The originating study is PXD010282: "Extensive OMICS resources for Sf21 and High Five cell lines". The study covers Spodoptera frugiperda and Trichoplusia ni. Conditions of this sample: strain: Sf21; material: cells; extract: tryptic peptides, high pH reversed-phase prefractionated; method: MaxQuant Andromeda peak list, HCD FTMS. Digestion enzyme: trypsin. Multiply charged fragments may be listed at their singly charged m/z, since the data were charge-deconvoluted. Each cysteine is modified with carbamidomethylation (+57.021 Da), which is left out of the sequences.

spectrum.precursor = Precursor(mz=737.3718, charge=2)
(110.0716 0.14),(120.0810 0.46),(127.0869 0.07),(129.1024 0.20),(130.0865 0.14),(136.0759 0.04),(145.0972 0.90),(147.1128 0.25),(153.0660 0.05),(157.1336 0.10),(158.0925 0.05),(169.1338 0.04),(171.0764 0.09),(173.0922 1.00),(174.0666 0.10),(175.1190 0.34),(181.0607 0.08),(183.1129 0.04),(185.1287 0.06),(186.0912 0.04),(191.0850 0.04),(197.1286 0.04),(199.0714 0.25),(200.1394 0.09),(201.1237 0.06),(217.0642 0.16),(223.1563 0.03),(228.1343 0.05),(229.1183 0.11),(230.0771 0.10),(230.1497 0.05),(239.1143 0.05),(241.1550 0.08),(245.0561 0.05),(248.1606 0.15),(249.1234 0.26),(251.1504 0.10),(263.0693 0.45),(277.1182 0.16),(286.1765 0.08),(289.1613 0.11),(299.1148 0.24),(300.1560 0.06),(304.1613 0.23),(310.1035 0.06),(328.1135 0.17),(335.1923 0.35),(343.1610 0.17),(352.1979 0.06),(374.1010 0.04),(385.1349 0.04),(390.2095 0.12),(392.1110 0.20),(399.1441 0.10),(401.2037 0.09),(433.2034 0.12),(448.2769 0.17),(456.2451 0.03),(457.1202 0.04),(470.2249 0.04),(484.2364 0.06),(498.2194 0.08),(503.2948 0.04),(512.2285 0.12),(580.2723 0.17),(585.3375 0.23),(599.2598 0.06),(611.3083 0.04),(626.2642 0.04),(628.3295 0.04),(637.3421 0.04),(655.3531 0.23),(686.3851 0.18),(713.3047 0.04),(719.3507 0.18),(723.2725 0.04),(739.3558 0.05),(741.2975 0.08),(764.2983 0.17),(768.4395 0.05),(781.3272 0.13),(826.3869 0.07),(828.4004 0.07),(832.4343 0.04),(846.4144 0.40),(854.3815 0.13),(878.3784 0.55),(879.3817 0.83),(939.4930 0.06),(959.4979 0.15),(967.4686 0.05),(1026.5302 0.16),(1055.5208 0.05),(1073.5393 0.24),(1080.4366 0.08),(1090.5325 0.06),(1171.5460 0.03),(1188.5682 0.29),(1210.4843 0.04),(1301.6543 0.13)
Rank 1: TALDNLCTHLSTK, probability 99%
Theoretical neutral mass: 1472.7293 Da
Precursor error: -0.2 ppm
Matched intensity: 41%
Bond coverage: 11 of 12
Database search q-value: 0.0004
Precursor neutral mass: 1472.729 Da
Order not shown by the fragments: T1-A2
Peak annotations: H immonium at 110.0716, y1-H2O at 129.1024, y1-NH3 at 130.0865, a2 at 145.0972, y1 at 147.1128, b2 at 173.0922, y2-H2O at 230.1497, y2 at 248.1606, b3 at 286.1765, ALD internal at 300.1560, y3 at 335.1923, LDN internal at 343.1610, THL internal at 352.1979, CTH internal at 399.1441, b4 at 401.2037, y4 at 448.2769, LDNL internal at 456.2451, b5-NH3 at 498.2194, LCTH internal at 512.2285, y5 at 585.3375, b6-NH3 at 611.3083, b6 at 628.3295, y6 at 686.3851, y7-H2O at 828.4004, y7 at 846.4144, y8 at 959.4979, y9 at 1073.5393, y10-NH3 at 1171.5460, y10 at 1188.5682, y11 at 1301.6543